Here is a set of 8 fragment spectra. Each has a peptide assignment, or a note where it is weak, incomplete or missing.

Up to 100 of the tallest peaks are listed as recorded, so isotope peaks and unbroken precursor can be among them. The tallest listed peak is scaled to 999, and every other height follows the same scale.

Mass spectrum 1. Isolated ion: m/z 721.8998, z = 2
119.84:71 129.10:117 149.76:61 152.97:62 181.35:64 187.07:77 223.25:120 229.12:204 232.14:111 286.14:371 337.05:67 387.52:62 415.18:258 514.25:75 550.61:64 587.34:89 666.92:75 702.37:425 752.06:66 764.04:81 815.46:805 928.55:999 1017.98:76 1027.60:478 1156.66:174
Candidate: ADVEVLLDLEIGR picked at isotope +1
Certainty: confident
Calculated mass: 1440.7824 Da
Neutral mass: 1441.785 Da (M+1 peak)
Order taken from the database: A1-D2, L9-I11, G12-R13
Explained peaks:
b2	187.07
VE internal	229.12
y2	232.14
b3	286.14
b4	415.18
b5	514.25
y5	587.34
y6	702.37
y7	815.46
y8	928.55
y9	1027.60
y10	1156.66

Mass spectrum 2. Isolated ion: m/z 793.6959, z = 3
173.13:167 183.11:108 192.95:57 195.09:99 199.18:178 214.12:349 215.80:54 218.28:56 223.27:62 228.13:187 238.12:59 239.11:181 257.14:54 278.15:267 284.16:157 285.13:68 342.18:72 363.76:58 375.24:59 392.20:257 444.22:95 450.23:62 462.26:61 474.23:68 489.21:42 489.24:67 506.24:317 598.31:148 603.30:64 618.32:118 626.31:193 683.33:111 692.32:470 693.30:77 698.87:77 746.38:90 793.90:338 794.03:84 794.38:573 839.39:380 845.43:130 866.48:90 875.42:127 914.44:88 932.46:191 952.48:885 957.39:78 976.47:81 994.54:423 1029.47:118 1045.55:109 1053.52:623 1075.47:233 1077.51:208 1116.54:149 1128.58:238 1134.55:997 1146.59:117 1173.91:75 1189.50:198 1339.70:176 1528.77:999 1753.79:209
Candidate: GAVNFHGGGYN[Deamidated]NHTLFWNNMK
Certainty: likely
Other possibilities: GAVNFHGGGYNN[Deamidated]HTLFWNNMK (unlikely)
Neutral mass: 2378.066 Da
Explained peaks for the leading candidate:
b3	228.13
y2	278.15
b4	342.18
y3	392.20
y4-NH3	489.21
b5	489.24
y4	506.24
a6	598.31
b6	626.31
b7	683.33
y5	692.32
y6	839.39
y7	952.48
y8	1053.52
b11	1075.47
b12	1189.50
y15	1753.79

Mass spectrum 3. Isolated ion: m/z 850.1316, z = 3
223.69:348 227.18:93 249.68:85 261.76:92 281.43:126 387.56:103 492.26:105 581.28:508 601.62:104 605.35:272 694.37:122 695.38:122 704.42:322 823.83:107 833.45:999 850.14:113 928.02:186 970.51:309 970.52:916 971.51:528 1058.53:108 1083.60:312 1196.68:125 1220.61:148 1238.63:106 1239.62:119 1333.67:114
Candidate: ILGC[Carbamidomethyl]HILGTDASILIHEVLVSMR picked at isotope +1
Certainty: confident
Calculated mass: 2546.3713 Da
Neutral mass: 2547.373 Da (M+1 peak)
Order taken from the database: G3-H5, L7-S12, V20-R23
Explained peaks:
b2	227.18
y4	492.26
b5	581.28
y5	605.35
b6	694.37
y6	704.42
y7	833.45
y8	970.51
y8 M+1	971.51
y9	1083.60
y10	1196.68
b12-H2O	1220.61
b12	1238.63
b13-H2O	1333.67

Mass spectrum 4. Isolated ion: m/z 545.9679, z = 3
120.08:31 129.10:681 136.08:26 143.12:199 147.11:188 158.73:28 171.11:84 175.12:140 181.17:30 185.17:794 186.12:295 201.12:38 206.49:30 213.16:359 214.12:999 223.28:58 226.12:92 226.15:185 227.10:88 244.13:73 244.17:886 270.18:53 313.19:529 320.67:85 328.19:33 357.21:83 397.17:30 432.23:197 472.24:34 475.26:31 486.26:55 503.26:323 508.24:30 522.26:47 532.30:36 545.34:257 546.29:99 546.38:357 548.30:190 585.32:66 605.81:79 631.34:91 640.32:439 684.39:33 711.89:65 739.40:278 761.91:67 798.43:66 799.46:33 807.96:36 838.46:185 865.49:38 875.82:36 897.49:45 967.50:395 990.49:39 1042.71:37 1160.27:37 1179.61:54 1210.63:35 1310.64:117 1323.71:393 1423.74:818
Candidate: [Carbamyl]-GIVLDKEVVHAGMPK
Certainty: probable
Calculated mass: 1634.8814 Da
Neutral mass: 1634.882 Da
Order taken from the database: G1-I2
Explained peaks:
y1-H2O	129.10
y1	147.11
IV-CO internal	185.17
a2	186.12
IV internal	213.16
b2	214.12
y2-H2O	226.15
DK internal	244.13
y2	244.17
b3	313.19
y6 2+	320.67
VLD internal	328.19
LDK internal	357.21
y4	432.23
LDKE internal	486.26
y5	503.26
y10 2+	548.30
y11 2+	605.81
b12 2+	631.34
y6	640.32
y13 2+	711.89
y7	739.40
b7	798.43
y8	838.46
b8	897.49
y9	967.50
y11	1210.63
y12	1323.71

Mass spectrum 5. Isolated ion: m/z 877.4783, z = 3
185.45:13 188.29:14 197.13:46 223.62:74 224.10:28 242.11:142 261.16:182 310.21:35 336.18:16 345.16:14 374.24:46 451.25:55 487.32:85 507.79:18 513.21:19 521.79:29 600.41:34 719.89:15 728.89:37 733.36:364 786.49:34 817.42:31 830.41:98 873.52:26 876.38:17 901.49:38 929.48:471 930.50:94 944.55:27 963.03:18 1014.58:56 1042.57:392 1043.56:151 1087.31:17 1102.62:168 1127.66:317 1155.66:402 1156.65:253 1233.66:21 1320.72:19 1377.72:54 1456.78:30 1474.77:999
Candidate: YRDLGQPVIIPGSMGTASWILLGGK picked at isotope +1
Certainty: confident
Calculated mass: 2628.4098 Da
Neutral mass: 2629.413 Da (M+1 peak)
Order taken from the database: Y1-Q6, G15-T16, G23-K25
Explained peaks:
PV internal	197.13
PGS-H2O internal	224.10
PGS internal	242.11
y3	261.16
PVI internal	310.21
ASW internal	345.16
y4	374.24
y5	487.32
b9 2+	521.79
y6	600.41
y15-H2O 2+	728.89
b6	733.36
y7	786.49
b7	830.41
y8	873.52
a8	901.49
b8	929.48
y9	944.55
a9	1014.58
b9	1042.57
y11	1102.62
a10	1127.66
b10	1155.66
y12	1233.66
y13	1320.72
y14	1377.72
y15-H2O	1456.78
y15	1474.77

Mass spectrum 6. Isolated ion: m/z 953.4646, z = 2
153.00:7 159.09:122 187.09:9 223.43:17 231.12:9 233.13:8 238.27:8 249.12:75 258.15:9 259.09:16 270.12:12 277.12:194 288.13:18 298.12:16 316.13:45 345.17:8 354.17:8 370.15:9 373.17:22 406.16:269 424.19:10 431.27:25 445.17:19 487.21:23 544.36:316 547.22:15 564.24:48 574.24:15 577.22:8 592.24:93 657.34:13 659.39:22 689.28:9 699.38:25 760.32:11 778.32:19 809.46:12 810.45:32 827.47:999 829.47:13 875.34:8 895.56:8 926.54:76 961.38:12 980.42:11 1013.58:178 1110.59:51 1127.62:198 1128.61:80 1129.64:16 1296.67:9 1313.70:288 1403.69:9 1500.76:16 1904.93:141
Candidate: FEEWWNSVPADLRQK picked at isotope +1
Certainty: probable
Calculated mass: 1903.9217 Da
Neutral mass: 1904.915 Da (M+1 peak)
Order taken from the database: F1-E2, P9-A10, R13-K15
Explained peaks:
immonium W	159.09
a2	249.12
y2-NH3	258.15
EE internal	259.09
b2	277.12
EW-CO internal	288.13
EW-H2O internal	298.12
EW internal	316.13
WW-CO internal	345.17
WW internal	373.17
b3	406.16
y3	431.27
EEW internal	445.17
WWN internal	487.21
y4	544.36
a4	564.24
WWNS internal	574.24
b4	592.24
y5	659.39
b5	778.32
y7-H2O	809.46
y7-NH3	810.45
y7	827.47
b6-NH3	875.34
y8	926.54
b7-H2O	961.38
y9	1013.58
y10-NH3	1110.59
y10	1127.62
y11-NH3	1296.67
y11	1313.70
prec	1904.93

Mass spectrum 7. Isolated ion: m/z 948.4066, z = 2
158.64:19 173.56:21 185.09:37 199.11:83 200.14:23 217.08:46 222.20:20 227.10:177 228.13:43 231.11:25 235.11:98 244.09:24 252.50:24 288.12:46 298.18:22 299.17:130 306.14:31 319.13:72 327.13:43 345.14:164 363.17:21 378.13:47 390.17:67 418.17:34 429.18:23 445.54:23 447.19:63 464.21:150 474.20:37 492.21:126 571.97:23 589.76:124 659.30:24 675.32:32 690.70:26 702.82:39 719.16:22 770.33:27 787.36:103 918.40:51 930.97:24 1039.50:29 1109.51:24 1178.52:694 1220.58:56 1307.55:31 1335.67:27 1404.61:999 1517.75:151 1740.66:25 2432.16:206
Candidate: TDAGFPEPYMQN[Ammonia-loss]NDVSK
Certainty: unlikely
Other possibilities: TDAGFPEPYMQNN[Ammonia-loss]DVSK (unlikely)
Neutral mass: 1894.799 Da
Explained peaks for the leading candidate:
PE-CO internal	199.11
b2	217.08
PE internal	227.10
DAG internal	244.09
b3	288.12
b4-H2O	327.13
b4	345.14
EPY internal	390.17
a5	464.21
b5-H2O	474.20
b5	492.21
y10 2+	589.76
y6	659.30
y7-NH3	770.33
y7	787.36
y8	918.40
y10	1178.52
y11	1307.55
y12	1404.61

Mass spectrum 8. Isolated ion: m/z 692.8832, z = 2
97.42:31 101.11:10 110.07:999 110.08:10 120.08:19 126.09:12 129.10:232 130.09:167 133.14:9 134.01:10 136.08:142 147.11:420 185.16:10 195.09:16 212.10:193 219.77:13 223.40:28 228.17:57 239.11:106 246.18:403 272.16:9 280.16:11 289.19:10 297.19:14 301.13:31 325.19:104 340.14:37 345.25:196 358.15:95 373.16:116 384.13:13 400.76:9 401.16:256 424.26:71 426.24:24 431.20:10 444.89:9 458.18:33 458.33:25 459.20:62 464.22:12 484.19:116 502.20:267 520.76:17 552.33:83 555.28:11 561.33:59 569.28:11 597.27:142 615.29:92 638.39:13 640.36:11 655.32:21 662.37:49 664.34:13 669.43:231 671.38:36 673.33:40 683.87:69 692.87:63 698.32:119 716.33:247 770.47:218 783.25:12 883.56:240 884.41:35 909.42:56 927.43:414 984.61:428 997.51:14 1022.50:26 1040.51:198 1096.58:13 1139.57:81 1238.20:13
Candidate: [Carbamyl]-GYHTITPNIVVK
Certainty: probable
Calculated mass: 1383.7510 Da
Neutral mass: 1383.752 Da
Order taken from the database: G1-Y2, P7-N8
Explained peaks:
immonium K	101.11
immonium H	110.07
y1-H2O	129.10
y1-NH3	130.09
immonium Y	136.08
y1	147.11
PN internal	212.10
y2-H2O	228.17
HT internal	239.11
y2	246.18
YH internal	301.13
PNI internal	325.19
y3	345.25
a3	373.16
b3	401.16
PNIV internal	424.26
ITPN internal	426.24
y4	458.33
b8 2+	464.22
b4-H2O	484.19
b4	502.20
b9 2+	520.76
y10-H2O 2+	552.33
y10 2+	561.33
b5-H2O	597.27
b5	615.29
y6	669.43
prec-H2O 2+	683.87
b6-H2O	698.32
b6	716.33
y7	770.47
y8	883.56
b8-H2O	909.42
b8	927.43
y9	984.61
b9-H2O	1022.50
b9	1040.51

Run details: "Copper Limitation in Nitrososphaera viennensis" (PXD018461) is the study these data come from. Sample species: Nitrososphaera viennensis EN76. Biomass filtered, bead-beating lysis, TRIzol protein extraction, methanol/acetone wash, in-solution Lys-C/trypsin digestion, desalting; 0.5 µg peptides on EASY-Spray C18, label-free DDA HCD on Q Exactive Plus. The digest was prepared with trypsin. Which instrument? Q Exactive Plus. Processing: isotope clusters collapsed and converted to charge 1; other peaks left as measured.